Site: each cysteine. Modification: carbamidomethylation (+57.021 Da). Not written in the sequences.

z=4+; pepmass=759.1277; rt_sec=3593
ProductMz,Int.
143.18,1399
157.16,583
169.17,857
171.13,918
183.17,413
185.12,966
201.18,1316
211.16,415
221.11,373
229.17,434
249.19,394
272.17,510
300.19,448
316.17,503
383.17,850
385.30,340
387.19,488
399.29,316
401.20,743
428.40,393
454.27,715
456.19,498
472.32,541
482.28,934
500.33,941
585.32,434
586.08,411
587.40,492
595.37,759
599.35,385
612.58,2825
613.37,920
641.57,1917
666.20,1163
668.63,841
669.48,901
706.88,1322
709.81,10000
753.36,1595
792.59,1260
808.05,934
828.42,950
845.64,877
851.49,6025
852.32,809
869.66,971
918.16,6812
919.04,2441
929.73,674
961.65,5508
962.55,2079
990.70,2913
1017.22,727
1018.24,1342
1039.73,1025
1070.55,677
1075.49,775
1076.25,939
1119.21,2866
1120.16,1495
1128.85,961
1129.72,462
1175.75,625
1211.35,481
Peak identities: 157.16 = y1-H2O; 201.18 = a2 or b4^2+; 211.16 = b2-H2O; 229.17 = b2; 383.17 = b4-H2O; 428.40 = y8^2+; 472.32 = a5; 482.28 = b5-H2O; 500.33 = b5; 585.32 = a6; 595.37 = b6-H2O; 612.58 = y18^3+; 641.57 = y19^3+; 666.20 = b7-H2O; 808.05 = y24^3+; 845.64 = y25^3+; 869.66 = y17^2+; 918.16 = y18^2+ or b19^2+; 961.65 = y19^2+ or b20^2+; 1018.24 = y20^2+; 1075.49 = y21^2+; 1119.21 = y22^2+; 1175.75 = y23^2+; 1211.35 = y24^2+
First choice: EVGDVIALSDISPSGAADHSQEPSPVGSRR
Confidence in the match: 99%
Modifications: none
Elemental formula: C126H205N39O48
Theoretical neutral mass: 3032.4799 Da
Backbone bonds with an ion: 11 of 29
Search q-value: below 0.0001
Organism: Mus musculus
Measured neutral mass: 3032.482 Da

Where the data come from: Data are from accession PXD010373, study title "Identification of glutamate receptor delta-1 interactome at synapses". Sample source (organism): Mus musculus. Experimental condition: strain: Swiss; material: brain synaptic membrane fraction; time: postnatal day 15; extract: immunoprecipitation, on-bead tryptic digest. Proteins were digested with trypsin. MS/MS on Orbitrap Fusion Lumos, fragmentation by HCD. Fragment m/z values are accurate only to about 0.5.